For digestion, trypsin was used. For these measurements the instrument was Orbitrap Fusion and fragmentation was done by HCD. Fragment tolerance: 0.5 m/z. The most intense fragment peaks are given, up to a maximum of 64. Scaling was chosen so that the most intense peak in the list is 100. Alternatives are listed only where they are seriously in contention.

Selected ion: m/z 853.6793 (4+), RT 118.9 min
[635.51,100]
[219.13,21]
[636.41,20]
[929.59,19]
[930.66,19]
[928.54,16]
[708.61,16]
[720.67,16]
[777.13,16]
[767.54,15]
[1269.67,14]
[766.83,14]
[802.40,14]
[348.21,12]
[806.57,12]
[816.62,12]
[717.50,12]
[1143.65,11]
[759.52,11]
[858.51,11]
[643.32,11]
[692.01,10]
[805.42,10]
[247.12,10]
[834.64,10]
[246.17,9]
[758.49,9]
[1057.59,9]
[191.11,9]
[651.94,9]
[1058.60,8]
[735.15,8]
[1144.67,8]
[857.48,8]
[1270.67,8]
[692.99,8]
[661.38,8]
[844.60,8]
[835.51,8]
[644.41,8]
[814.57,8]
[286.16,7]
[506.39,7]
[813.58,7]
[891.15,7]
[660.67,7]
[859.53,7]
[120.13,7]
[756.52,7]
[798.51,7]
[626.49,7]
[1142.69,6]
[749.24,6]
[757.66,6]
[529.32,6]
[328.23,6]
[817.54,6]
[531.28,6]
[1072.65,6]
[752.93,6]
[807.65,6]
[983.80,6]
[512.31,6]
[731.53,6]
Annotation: 246.17 [y(2) +AR] | 506.39 [y(4) +FL] | 643.32 [y(5) +H] | 756.52 [y(6) +L] | 813.58 [y(7) +G] | 928.54 [y(8) +D] | 1057.59 [y(9) +E] | 529.32 [y(9)²⁺] | 1269.67 [y(11) +PD] | 635.51 [y(11)²⁺] | 692.01 [y(12)²⁺ +L] | 720.67 [y(13)²⁺ +G] | 777.13 [y(14)²⁺ +L] | 834.64 [y(15)²⁺ +D] | 891.15 [y(16)²⁺ +L] | 219.13 [b(2) +M(+15.99)A] | 348.21 [b(3) +E] | 805.42 [b(7)] | 717.50 [b(13)²⁺] | 766.83 [b(14)²⁺ +V] | 816.62 [b(15)²⁺ +V] | 191.11 [a(2)] | 1270.67 [y(11) isotope]
Candidates, best first:
- M(+15.99)AEQSLEAGHYSLVVLDLGLPDEDGLHFLAR - 99%
Elemental formula: C151H235N39O49S; Calculated mass: 3410.6817 Da; Precursor mass error: +1.9 ppm; Matched intensity: 48%; Observed mass: 3410.688 Da; Order not fixed by the main ion series: M1-A2, Q4-E7, A8-L13, P21-D22, F28-L29, A30-R31